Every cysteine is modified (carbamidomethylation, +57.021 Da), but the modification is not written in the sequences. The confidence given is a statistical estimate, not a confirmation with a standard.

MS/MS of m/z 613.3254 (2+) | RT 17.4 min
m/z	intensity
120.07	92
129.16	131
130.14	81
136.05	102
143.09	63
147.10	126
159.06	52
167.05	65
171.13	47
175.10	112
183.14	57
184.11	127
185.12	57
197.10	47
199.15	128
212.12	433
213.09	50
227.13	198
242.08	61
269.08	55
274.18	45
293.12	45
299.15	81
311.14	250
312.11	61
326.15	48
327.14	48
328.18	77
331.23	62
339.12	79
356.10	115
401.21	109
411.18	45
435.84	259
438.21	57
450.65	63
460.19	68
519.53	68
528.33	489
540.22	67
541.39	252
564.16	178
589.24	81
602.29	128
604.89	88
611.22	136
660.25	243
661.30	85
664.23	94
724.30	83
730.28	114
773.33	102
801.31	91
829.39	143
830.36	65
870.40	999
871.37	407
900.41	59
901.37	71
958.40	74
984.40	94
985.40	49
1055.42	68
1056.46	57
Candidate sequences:
1. SGPNPIAEEAIK: confident, 99%
Intensity explained: 39%
Bonds covered: 9 of 11
Organism: Drosophila melanogaster
Order not fixed by the main ion series: S1-G2, A10-I11
Assigned peaks: 147.10 y1, 331.23 y3, 460.19 y4, 589.24 y5, 660.25 y6, 773.33 y7, 870.40 y8, 435.84 y8^2, 984.40 y9, 541.39 y10^2, 356.10 b4, 339.12 b4-NH3, 328.18 a4, 661.30 y6 isotope, 871.37 y8 isotope, 985.40 y9 isotope

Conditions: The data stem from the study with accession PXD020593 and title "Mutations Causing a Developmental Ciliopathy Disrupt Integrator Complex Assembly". Species listed for the study: Drosophila melanogaster and Homo sapiens. Recorded for this sample: strain: S2. Cleaved with trypsin. Data acquired on Orbitrap Fusion. MS2 resolution: low (0.5 m/z tolerance).